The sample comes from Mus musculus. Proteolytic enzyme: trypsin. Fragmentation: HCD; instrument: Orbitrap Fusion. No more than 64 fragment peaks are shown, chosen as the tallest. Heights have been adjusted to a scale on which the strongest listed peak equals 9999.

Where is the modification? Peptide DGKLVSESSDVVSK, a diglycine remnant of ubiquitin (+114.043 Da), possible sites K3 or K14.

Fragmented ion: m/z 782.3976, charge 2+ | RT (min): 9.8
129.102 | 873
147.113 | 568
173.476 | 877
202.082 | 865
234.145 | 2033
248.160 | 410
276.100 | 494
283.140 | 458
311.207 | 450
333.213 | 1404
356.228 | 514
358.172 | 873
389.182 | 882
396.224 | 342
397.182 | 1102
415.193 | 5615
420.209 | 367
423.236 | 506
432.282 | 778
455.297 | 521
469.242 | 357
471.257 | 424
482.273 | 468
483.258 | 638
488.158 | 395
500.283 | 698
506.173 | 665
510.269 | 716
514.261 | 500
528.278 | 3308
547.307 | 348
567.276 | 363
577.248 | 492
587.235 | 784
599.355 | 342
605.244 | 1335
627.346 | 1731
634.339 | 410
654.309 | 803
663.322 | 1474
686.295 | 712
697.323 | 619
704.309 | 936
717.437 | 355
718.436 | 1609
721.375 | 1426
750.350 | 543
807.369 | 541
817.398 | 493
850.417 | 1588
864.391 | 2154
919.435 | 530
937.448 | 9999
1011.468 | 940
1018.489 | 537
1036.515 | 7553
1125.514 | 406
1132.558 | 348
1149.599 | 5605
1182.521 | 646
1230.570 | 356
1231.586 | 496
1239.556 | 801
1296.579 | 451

Site = K3; peptide = DGK[GG]LVSESSDVVSK. Checked against b3 at 415.193, y9 at 937.448 and y10 at 1036.515: K3 fits, no fit for K14.

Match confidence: firm, 99%
Annotation: y9 937.448, y10 1036.515, b3 415.193, y11 1149.599, b4 528.278, y2 234.145, b5 627.346, y8 850.417, y7 721.375, y3 333.213, b3-H2O 397.182, y1-H2O 129.102, y4 432.282, b4-H2O 510.269, a4 500.283, y1 147.113, y9-H2O 919.435, int. K[GG]LV 455.297, int. K[GG]L 356.228, b11 1231.586, y6 634.339, y5 547.307, a5 599.355